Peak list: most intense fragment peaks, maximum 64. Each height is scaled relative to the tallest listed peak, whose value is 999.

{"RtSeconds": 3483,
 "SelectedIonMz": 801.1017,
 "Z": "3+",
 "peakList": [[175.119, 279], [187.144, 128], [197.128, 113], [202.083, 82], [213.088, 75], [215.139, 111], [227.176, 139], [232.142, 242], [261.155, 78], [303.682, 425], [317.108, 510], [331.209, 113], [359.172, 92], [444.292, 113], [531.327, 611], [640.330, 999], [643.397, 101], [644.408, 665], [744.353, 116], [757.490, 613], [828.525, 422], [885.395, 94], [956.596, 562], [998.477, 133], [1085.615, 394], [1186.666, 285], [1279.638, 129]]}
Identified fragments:
175.119 → y(1)
232.142 → y(2)
331.209 → y(3)
444.292 → y(4)
531.327 → y(5)
644.408 → y(6)
757.490 → y(7)
828.525 → y(8)
956.596 → y(10)
1085.615 → y(11)
1186.666 → y(12)
202.083 → b(2)
317.108 → b(3)
744.353 → b(8)
187.144 → internal LT-CO
197.128 → internal LT-H2O
215.139 → internal LT
227.176 → internal LL
359.172 → internal PFN
Peptide candidates:
1. SNDVGLGTPFNLTEGAALLSLVGR (99%)
Modified residues: none
Chemical formula: C105H173N29O35
Monoisotopic mass: 2400.2649 Da
Matched intensity: 73%
Stretches of unproven order: S1-N2, V4-T8, P9-L12, G15-A16

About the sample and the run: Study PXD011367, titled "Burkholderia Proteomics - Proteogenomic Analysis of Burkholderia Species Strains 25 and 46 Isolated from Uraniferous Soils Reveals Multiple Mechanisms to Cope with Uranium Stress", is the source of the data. Sample: Burkholderia sp. H5.7(2011). Proteolysis was carried out with trypsin. MS used: Q Exactive.